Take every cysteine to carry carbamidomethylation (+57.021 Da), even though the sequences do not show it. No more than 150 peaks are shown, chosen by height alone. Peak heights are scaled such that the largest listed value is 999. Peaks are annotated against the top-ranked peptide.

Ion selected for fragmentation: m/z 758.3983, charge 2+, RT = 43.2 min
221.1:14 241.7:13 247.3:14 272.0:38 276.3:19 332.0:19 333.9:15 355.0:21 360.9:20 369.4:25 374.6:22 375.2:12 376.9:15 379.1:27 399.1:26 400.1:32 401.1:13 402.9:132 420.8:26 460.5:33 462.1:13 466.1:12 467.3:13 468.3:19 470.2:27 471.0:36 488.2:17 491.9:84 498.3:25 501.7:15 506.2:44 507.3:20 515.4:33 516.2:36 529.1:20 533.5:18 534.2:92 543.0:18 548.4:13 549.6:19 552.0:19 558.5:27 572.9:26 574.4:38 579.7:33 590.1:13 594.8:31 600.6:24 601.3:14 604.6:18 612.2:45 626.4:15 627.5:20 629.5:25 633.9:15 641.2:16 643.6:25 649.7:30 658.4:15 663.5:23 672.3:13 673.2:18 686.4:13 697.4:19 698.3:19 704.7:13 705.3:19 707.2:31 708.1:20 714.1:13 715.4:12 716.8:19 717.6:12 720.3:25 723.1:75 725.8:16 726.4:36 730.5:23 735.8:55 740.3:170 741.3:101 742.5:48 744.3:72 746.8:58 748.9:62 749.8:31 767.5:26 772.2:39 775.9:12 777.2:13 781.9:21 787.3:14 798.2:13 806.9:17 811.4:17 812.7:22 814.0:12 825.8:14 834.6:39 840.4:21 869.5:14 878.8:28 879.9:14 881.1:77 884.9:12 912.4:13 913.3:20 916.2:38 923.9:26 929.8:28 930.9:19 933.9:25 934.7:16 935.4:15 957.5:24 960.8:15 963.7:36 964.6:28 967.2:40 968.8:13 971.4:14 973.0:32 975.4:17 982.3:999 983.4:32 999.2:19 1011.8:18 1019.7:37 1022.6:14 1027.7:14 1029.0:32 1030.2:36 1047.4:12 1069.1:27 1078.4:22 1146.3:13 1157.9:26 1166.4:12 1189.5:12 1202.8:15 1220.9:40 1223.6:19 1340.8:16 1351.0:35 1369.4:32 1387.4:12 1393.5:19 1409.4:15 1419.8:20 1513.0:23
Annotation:
  772.2 y7
  982.3 y9
  491.9 y9²⁺
  534.2 b5
  744.3 b7
  916.2 b9
  1078.4 y10-NH3
  402.9 b4-H2O
  516.2 b5-H2O
  506.2 a5
  983.4 y9 iso1
Match: EYGALPIGDGPWLK
Certainty: 99%
Alternatives: -
Calculated mass: 1514.7769 Da
Error: +3.4 ppm
Intensity explained: 32%
Protein match: Isocitrate dehydrogenase [NADP] (Amuc_1880, B2UN83)
Taxon: Akkermansia muciniphila
Order not shown by the fragments: E1-L5, P6-I7, G8-D9, G10-K14

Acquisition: The analysed material came from Akkermansia muciniphila ATCC BAA-835. Conditions of this sample: strain: Muc T (ATCC BAA-835); material: cells; genotype: wild type; medium: basal medium with 0.5% purified mucin; time: 15 h. enzyme=trypsin. Run on LTQ Orbitrap, fragmented with CID. The fragment scans are low resolution (about ±0.5 m/z).